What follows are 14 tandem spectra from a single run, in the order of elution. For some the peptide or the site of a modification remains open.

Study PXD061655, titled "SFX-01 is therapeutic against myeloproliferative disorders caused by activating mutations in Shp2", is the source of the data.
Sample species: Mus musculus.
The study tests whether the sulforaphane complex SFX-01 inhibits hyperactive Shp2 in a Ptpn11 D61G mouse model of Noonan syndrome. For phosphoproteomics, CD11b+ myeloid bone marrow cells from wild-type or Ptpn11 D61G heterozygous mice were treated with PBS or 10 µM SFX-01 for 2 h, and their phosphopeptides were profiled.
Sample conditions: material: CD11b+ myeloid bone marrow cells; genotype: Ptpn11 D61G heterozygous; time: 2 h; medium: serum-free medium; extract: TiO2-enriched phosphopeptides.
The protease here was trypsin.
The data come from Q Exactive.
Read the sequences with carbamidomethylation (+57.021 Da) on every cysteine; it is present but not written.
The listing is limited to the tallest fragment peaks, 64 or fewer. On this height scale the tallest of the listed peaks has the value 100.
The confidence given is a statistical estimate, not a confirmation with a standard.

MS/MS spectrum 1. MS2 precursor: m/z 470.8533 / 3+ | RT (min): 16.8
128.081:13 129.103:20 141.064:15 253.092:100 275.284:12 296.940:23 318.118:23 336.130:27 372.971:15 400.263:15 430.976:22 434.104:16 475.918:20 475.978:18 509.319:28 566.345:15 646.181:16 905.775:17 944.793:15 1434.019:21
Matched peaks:
y(3)+: 400.263
b(2)+: 253.092
b(3)+: 434.104
b(5)+: 646.181
y(1)-H2O+: 129.103
y(5)-H3PO4+: 566.345
b(3)-H3PO4+: 336.130
Ranking:
#1 HDT(+79.97)PDTS(+79.97)PPRK 90%
#2 HDTPDT(+79.97)S(+79.97)PPRK 5%
The fragments leave the site open.
Matched intensity: 46%; Organism: Mus musculus; Measured neutral mass: 1409.538 Da; Residues the ladder does not order: H1-D2, P4-D5, T6-P8, P9-K11

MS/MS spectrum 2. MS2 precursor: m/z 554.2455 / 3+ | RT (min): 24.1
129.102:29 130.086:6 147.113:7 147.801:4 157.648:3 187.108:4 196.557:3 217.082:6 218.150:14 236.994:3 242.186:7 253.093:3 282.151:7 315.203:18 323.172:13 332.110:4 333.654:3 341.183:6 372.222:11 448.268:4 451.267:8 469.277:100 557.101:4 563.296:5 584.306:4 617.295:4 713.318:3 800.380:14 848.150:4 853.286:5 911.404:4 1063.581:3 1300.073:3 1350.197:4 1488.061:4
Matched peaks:
y(1)+: 147.113
y(2)+: 218.150
y(3)+: 315.203
y(4)+: 372.222
y(5)+: 469.277
y(6)+: 584.306
y(8)+: 800.380
b(2)+: 242.186
y(1)-H2O+: 129.102
y(1)-NH3+: 130.086
y(9)-H2O+: 911.404
b(4)-H3PO4+: 448.268
b(5)-H3PO4+: 563.296
b(5)-H3PO4++: 282.151
ES internal: 217.082
HD internal: 253.093
PGPA internal: 323.172
SED internal: 332.110
Ranking:
#1 KLS(+79.97)HDAESEDPGPAK 99%
Matched intensity: 79%; Organism: Mus musculus; Measured neutral mass: 1659.715 Da; Residues the ladder does not order: K1-L2, S3-E7, S8-E9

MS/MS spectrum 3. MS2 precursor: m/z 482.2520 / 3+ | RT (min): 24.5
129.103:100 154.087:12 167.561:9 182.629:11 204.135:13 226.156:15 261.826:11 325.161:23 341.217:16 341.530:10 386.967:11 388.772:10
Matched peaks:
y(2)+: 204.135
b(2)++: 129.103
Ranking:
#1 KKVAEYS(+79.97)ILEGK 40%
#2 KKVAEY(+79.97)SILEGK 20%
#3 anything else 40%
The fragments leave the site open.
Measured neutral mass: 1443.734 Da

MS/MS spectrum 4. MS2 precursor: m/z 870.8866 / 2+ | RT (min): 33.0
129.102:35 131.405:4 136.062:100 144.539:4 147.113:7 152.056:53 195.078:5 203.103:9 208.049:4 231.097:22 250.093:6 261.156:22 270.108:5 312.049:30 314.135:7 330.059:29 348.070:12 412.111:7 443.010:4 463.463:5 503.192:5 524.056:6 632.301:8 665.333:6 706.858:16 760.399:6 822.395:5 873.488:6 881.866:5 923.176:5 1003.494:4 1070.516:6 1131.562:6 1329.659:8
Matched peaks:
y(1)+: 147.113
y(2)+: 261.156
y(5)+: 632.301
y(6)+: 760.399
y(7)+: 873.488
y(9)+: 1131.562
y(11)+: 1329.659
y(11)++: 665.333
b(2)+: 231.097
b(3)+: 412.111
y(1)-H2O+: 129.102
y(12)-H3PO4++: 706.858
b(3)-H3PO4+: 314.135
a(2)+: 203.103
Ranking:
#1 TET(+79.97)PTEELKQNENK 99%
Matched intensity: 36%; Organism: Mus musculus; Measured neutral mass: 1739.759 Da; Residues the ladder does not order: T1-E2, P4-T5, Q10-E12

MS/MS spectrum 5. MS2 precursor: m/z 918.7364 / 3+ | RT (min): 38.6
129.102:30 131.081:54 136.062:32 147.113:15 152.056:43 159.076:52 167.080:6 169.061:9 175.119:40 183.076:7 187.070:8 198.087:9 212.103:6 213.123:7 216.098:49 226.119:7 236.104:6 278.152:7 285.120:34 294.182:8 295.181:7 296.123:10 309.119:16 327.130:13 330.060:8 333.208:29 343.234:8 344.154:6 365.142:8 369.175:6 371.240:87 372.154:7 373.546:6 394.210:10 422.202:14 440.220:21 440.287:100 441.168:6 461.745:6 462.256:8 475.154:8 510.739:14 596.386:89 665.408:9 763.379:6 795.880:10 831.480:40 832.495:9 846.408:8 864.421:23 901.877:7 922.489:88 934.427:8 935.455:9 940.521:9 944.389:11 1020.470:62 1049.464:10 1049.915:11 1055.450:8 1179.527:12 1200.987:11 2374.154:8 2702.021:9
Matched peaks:
y(1)+: 175.119
y(3)+: 371.240
y(5)+: 596.386
y(6)+: 763.379
y(8)+: 1020.470
y(8)++: 510.739
b(2)+: 187.070
y(6)-H3PO4+: 665.408
y(6)-H3PO4++: 333.208
y(8)-H3PO4+: 922.489
y(8)-H3PO4++: 461.745
b(2)-H2O+: 169.061
b(4)-H3PO4+: 327.130
b(9)-H3PO4+: 864.421
b(9)-H2O+: 944.389
a(2)+: 159.076
SQ-H2O internal: 198.087
SQ internal: 216.098
QP internal: 226.119
QSQ internal: 344.154
Ranking:
#1 EGAS(+79.97)LLSHSPGTSSQSQPCS(+79.97)PKPVR 35%
#2 EGASLLSHS(+79.97)PGTSSQSQPCS(+79.97)PKPVR 25%
#3 EGASLLS(+79.97)HSPGTSSQSQPCS(+79.97)PKPVR 20%
#4 anything else 20%
The fragments leave the site open.
Measured neutral mass: 2753.187 Da

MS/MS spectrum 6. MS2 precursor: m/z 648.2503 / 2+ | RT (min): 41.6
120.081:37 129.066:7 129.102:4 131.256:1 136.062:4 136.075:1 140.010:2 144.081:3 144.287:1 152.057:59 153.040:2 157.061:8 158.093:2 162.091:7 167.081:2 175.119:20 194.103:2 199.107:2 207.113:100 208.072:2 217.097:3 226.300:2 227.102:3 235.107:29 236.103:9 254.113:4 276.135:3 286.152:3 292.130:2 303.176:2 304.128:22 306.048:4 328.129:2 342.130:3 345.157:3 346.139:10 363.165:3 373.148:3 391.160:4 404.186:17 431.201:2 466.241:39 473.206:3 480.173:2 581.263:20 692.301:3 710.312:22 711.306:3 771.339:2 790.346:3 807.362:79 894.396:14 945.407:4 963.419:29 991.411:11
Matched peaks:
y(1)+: 175.119
y(2)+: 303.176
y(3)+: 466.241
y(4)+: 581.263
y(5)+: 710.312
y(6)+: 807.362
y(6)++: 404.186
y(7)+: 894.396
b(2)+: 235.107
y(1)-NH3+: 158.093
y(2)-NH3+: 286.152
y(5)-H2O+: 692.301
y(6)-NH3+: 790.346
y(8)-H3PO4+: 963.419
b(2)-H2O+: 217.097
b(3)-H3PO4+: 304.128
b(4)-H3PO4+: 391.160
a(2)+: 207.113
PE-CO internal: 199.107
PE internal: 227.102
YQ internal: 292.130
PED internal: 342.130
F immonium: 120.081
Y immonium: 136.075
Ranking:
#1 SFS(+79.97)SPEDYQR 99%
Matched intensity: 73%; Organism: Mus musculus; Measured neutral mass: 1294.486 Da; Residues the ladder does not order: S1-F2

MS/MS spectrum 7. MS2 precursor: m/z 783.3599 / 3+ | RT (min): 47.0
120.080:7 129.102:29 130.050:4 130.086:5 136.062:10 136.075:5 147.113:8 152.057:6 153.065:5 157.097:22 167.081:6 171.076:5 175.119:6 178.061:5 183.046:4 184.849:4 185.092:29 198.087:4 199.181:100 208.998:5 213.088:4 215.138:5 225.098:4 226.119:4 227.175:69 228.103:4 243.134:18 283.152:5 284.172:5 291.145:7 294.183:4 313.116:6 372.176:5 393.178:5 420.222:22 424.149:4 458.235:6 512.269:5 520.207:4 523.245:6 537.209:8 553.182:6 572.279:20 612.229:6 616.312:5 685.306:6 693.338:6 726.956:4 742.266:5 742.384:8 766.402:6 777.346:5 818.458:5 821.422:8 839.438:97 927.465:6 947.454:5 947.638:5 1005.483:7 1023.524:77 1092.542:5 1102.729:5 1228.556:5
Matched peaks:
y(1)+: 147.113
y(2)+: 284.172
y(4)+: 458.235
y(5)+: 572.279
y(7)+: 742.384
y(8)+: 839.438
y(8)++: 420.222
y(10)+: 1023.524
y(10)++: 512.269
b(2)+: 227.175
y(1)-H2O+: 129.102
y(1)-NH3+: 130.086
y(8)-H2O+: 821.422
a(2)+: 199.181
PS-CO internal: 157.097
PS-H2O internal: 167.081
PS internal: 185.092
LE-CO internal: 215.138
SH internal: 225.098
LE internal: 243.134
LEE internal: 372.176
Ranking:
#1 LLLEEDSQS(+79.97)TEPSPGLNSSHK 45%
#2 LLLEEDS(+79.97)QSTEPSPGLNSSHK 25%
#3 LLLEEDSQST(+79.97)EPSPGLNSSHK 15%
The fragments leave the site open.
Organism: Mus musculus; Measured neutral mass: 2347.058 Da

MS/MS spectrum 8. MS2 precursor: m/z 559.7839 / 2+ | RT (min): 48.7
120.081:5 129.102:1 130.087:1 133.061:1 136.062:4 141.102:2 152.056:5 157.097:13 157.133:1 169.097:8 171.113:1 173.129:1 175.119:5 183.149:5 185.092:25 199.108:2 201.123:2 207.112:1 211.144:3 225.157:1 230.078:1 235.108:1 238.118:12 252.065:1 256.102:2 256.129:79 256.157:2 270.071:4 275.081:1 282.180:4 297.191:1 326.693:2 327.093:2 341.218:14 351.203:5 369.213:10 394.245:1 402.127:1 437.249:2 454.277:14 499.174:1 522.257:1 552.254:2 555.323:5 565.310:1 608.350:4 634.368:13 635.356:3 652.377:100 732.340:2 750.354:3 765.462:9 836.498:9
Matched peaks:
y(1)+: 175.119
y(4)+: 552.254
y(6)+: 750.354
b(2)+: 185.092
b(3)+: 256.129
b(4)+: 369.213
y(4)-H3PO4+: 454.277
y(5)-H3PO4+: 555.323
y(6)-H3PO4+: 652.377
y(6)-H2O+: 732.340
y(6)-H3PO4++: 326.693
y(7)-H3PO4+: 765.462
y(8)-H3PO4+: 836.498
b(3)-H2O+: 238.118
b(4)-H2O+: 351.203
a(2)+: 157.097
a(4)+: 341.218
PA-CO internal: 141.102
PA internal: 169.097
PT-CO internal: 171.113
LP-CO internal: 183.149
PT internal: 199.108
LP internal: 211.144
PAL internal: 282.180
Ranking:
#1 SPALPTPLS(+79.97)R 98%
Matched intensity: 83%; Organism: Mus musculus; Measured neutral mass: 1117.553 Da; Residues the ladder does not order: S1-P2, P5-T6, P7-S9

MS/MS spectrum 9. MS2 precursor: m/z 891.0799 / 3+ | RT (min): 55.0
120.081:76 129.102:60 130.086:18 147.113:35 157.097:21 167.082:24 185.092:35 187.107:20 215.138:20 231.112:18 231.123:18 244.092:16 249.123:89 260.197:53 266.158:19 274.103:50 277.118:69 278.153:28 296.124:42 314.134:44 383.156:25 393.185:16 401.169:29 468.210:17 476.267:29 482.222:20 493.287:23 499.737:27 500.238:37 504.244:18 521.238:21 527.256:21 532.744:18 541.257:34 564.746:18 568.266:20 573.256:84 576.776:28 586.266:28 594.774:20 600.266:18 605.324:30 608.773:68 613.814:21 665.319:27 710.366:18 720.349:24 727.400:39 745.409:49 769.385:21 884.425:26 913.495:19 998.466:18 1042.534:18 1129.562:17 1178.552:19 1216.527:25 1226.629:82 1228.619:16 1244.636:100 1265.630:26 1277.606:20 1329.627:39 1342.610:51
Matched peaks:
y(1)+: 147.113
y(2)+: 260.197
y(4)+: 476.267
y(12)+: 1342.610
b(2)+: 266.158
b(4)+: 493.287
b(7)+: 884.425
b(8)+: 998.466
b(8)++: 499.737
b(9)++: 573.256
b(10)+: 1216.527
b(10)++: 608.773
b(11)+: 1329.627
b(11)++: 665.319
y(1)-H2O+: 129.102
y(1)-NH3+: 130.086
y(7)-H3PO4+: 745.409
y(12)-H3PO4+: 1244.636
b(9)-NH3++: 564.746
b(10)-NH3++: 600.266
b(11)-CH4SO+: 1265.630
PSE-H2O internal: 296.124
PSE internal: 314.134
PSES internal: 401.169
NLFE internal: 504.244
F immonium: 120.081
Ranking:
#1 KHNLFEDNM(+15.99)ALPSESVS(+79.97)SLTDLK 45%
#2 KHNLFEDNM(+15.99)ALPSESVSS(+79.97)LTDLK 45%
The fragments leave the site open.
Organism: Mus musculus; Measured neutral mass: 2670.218 Da

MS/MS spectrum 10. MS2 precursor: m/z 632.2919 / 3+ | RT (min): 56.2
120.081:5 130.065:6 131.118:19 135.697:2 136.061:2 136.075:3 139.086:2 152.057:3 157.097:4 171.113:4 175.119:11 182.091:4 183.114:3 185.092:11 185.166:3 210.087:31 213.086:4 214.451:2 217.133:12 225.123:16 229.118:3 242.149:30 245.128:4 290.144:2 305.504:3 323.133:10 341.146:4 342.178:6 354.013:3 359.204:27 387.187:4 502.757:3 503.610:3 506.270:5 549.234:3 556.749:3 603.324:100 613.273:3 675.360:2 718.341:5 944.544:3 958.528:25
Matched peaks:
y(1)+: 175.119
y(3)+: 359.204
y(4)+: 506.270
y(5)+: 603.324
b(2)+: 242.149
y(3)-NH3+: 342.178
b(2)-NH3+: 225.123
PS-CO internal: 157.097
GL internal: 171.113
PS internal: 185.092
DP internal: 213.086
PF-CO internal: 217.133
LD internal: 229.118
PF internal: 245.128
TGLD internal: 387.187
F immonium: 120.081
Ranking:
#1 LQPSSS(+79.97)PETGLDPFPSR 55%
#2 LQPSS(+79.97)SPETGLDPFPSR 15%
#3 LQPSSSPET(+79.97)GLDPFPSR 10%
#4 LQPS(+79.97)SSPETGLDPFPSR 5%
The fragments leave the site open.
Organism: Mus musculus; Measured neutral mass: 1893.854 Da

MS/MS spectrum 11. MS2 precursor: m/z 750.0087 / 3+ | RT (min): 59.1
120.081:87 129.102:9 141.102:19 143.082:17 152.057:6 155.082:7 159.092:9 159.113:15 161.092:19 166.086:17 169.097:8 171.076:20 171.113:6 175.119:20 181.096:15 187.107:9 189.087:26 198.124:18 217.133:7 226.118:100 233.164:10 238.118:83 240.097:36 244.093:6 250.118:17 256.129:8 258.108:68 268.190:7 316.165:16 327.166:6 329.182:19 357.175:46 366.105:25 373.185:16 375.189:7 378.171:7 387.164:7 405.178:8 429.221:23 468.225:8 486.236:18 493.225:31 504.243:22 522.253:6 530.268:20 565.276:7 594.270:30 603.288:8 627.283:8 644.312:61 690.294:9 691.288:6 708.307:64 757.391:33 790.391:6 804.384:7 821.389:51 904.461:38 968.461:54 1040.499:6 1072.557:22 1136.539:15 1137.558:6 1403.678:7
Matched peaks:
y(1)+: 175.119
y(4)+: 493.225
y(5)+: 594.270
y(6)+: 708.307
y(7)+: 821.389
y(8)+: 968.461
y(10)+: 1136.539
b(2)+: 189.087
b(4)+: 375.189
b(5)+: 522.253
y(4)-CH4SO+: 429.221
y(5)-CH4SO+: 530.268
y(6)-CH4SO+: 644.312
y(6)-H2O+: 690.294
y(6)-NH3+: 691.288
y(7)-CH4SO+: 757.391
y(8)-CH4SO+: 904.461
y(10)-CH4SO+: 1072.557
y(11)-H3PO4++: 603.288
y(13)-H3PO4+: 1403.678
b(2)-H2O+: 171.076
b(3)-H2O+: 258.108
b(4)-H2O+: 357.175
b(5)-H2O+: 504.243
a(2)+: 161.092
PA-CO internal: 141.102
SV-CO internal: 159.113
PA internal: 169.097
SV internal: 187.107
PQ-CO internal: 198.124
PQ internal: 226.118
PAF internal: 316.165
QPT internal: 327.166
LNT internal: 329.182
PTS(+79.97) internal: 366.105
FPQ internal: 373.185
NTGN internal: 387.164
F immonium: 120.081
Ranking:
#1 TSSVFPQPTS(+79.97)PAFLNTGNM(+15.99)R 98%
Matched intensity: 75%; Organism: Mus musculus; Measured neutral mass: 2247.004 Da; Residues the ladder does not order: T1-S2, S3-V4, P6-S10, P11-A12, G17-M19

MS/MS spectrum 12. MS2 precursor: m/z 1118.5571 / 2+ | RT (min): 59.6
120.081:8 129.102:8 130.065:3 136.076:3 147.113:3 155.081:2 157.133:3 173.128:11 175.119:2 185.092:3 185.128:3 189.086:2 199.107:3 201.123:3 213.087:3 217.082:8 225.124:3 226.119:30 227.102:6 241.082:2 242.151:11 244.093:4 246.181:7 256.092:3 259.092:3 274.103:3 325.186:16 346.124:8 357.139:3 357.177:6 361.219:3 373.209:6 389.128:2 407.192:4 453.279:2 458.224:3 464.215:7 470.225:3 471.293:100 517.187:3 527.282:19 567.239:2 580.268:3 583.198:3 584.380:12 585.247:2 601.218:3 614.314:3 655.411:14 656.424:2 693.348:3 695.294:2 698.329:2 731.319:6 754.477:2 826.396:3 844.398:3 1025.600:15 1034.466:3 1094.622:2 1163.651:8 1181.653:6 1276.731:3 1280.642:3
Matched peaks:
y(1)+: 147.113
y(2)+: 246.181
y(4)+: 471.293
y(5)+: 584.380
y(6)+: 655.411
y(7)+: 754.477
y(10)+: 1025.600
b(2)+: 242.151
b(3)+: 357.177
b(4)+: 458.224
b(7)+: 731.319
b(8)+: 844.398
y(1)-H2O+: 129.102
y(4)-H2O+: 453.279
y(11)-H3PO4+: 1094.622
y(12)-H3PO4+: 1181.653
b(2)-NH3+: 225.124
b(8)-H2O+: 826.396
AL-CO internal: 157.133
LS-CO internal: 173.128
PS internal: 185.092
AL internal: 185.128
DT-CO internal: 189.086
LS internal: 201.123
DT internal: 217.082
PQ internal: 226.119
QD internal: 244.093
DTG-H2O internal: 256.092
DTG internal: 274.103
PQV internal: 325.186
DTGD internal: 389.128
Ranking:
#1 IQDTGDTILSS(+79.97)PSSVALPQVK 85%
#2 IQDTGDTILS(+79.97)SPSSVALPQVK 10%
The fragments leave the site open.
Matched intensity: 69%; Organism: Mus musculus; Measured neutral mass: 2235.100 Da; Residues the ladder does not order: I1-Q2, G5-T7, L9-S11, P12-S14, P18-Q19

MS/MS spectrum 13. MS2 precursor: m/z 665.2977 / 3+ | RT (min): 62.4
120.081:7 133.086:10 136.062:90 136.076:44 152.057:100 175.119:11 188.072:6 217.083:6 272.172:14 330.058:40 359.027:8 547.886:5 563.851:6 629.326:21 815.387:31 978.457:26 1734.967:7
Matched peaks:
y(1)+: 175.119
y(2)+: 272.172
y(5)+: 629.326
y(7)+: 815.387
y(8)+: 978.457
Y immonium: 136.076
Ranking:
#1 EGSYS(+79.97)ISVLYGEEEVPR 25%
#2 EGSYSIS(+79.97)VLYGEEEVPR 25%
#3 EGS(+79.97)YSISVLYGEEEVPR 20%
#4 EGSY(+79.97)SISVLYGEEEVPR 20%
The fragments leave the site open.
Organism: Mus musculus; Measured neutral mass: 1992.871 Da

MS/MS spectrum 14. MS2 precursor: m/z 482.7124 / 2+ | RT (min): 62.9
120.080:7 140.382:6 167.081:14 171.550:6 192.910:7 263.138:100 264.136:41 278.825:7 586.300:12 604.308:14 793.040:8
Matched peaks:
b(2)+: 263.138
y(6)-H3PO4+: 604.308
Ranking:
#1 VYYS(+79.97)AGPK 60%
#2 anything else 40%
Measured neutral mass: 963.410 Da